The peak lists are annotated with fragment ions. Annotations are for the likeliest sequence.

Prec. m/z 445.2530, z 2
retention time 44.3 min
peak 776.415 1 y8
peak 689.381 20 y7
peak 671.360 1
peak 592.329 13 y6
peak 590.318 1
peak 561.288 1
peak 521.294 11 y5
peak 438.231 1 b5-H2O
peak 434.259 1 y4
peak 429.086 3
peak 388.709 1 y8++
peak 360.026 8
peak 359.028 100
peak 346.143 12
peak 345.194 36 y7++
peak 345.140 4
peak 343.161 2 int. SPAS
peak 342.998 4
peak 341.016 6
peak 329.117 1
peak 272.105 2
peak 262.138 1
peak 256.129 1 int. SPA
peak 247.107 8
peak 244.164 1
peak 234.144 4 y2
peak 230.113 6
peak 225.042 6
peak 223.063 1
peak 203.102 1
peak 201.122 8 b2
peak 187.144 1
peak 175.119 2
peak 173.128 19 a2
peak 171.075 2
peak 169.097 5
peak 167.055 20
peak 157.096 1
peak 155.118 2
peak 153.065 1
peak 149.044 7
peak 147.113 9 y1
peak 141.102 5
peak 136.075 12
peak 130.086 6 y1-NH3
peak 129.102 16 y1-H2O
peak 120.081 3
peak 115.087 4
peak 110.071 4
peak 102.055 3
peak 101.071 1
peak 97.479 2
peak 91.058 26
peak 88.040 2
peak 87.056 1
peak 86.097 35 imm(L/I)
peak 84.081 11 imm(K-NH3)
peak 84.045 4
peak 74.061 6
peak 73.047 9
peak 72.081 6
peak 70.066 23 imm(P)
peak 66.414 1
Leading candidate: LSPASSLSK
Reliability: 0.99
Other candidates: none in contention
PTMs: none
Molecular formula: C38H68N10O14
Calculated mass: 888.4916 Da
Precursor error: -0.2 ppm
Matched intensity: 42%
Backbone bonds with an ion: 7 of 8
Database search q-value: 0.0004
From protein: E3 ubiquitin-protein ligase DMA2 (DMA2, P53924)
Location: 358-366
Protein's organism: Saccharomyces cerevisiae
Neutral mass: 888.491 Da

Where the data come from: Species of origin: Saccharomyces cerevisiae. The sample: material: whole cell lysate, affinity pulldown eluate; medium: YPD; time: mid-exponential phase. Proteolysis was carried out with trypsin. Acquisition instrument: Q Exactive.